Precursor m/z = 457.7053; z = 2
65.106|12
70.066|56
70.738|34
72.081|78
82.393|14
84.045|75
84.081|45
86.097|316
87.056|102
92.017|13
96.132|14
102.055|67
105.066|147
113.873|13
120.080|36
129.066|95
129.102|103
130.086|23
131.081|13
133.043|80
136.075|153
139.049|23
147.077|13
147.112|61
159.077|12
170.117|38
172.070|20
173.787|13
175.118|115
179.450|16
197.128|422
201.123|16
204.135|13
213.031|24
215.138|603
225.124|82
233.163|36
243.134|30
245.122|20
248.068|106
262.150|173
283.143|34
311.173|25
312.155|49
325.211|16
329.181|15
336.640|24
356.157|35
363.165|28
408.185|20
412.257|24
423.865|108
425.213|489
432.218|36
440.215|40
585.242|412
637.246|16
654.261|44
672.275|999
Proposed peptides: {"EISC[Carbamidomethyl]YSR": "99%"}
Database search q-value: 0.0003; Organism: Flavobacterium johnsoniae
Fragment annotation: 84.045 = immonium E-H2O | 86.097 = immonium L/I | 102.055 = a(1) | 133.043 = immonium C(cam) | 136.075 = immonium Y | 175.118 = y(1) | 201.123 = internal IS | 215.138 = a(2) | 225.124 = b(2)-H2O | 243.134 = b(2) | 245.122 = y(2)-NH3 | 248.068 = internal SC[Carbamidomethyl] | 262.150 = y(2) | 312.155 = b(3)-H2O | 336.640 = y(5)²⁺ | 408.185 = y(3)-NH3 | 425.213 = y(3) | 585.242 = y(4) | 654.261 = y(5)-H2O | 672.275 = y(5)

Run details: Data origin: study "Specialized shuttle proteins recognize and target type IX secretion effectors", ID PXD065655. Sample from Flavobacterium johnsoniae. Recorded for this sample: strain: CJ1827 (streptomycin-resistant derivative of ATCC 17061); material: cell lysate; medium: Casitone Yeast Extract (CYE); extract: anti-GFP co-immunoprecipitation after DSSO cross-linking. Digested with trypsin. Instrument for these spectra: Q Exactive Plus. Fragments with a clear isotope pattern were recalculated as singly charged ions.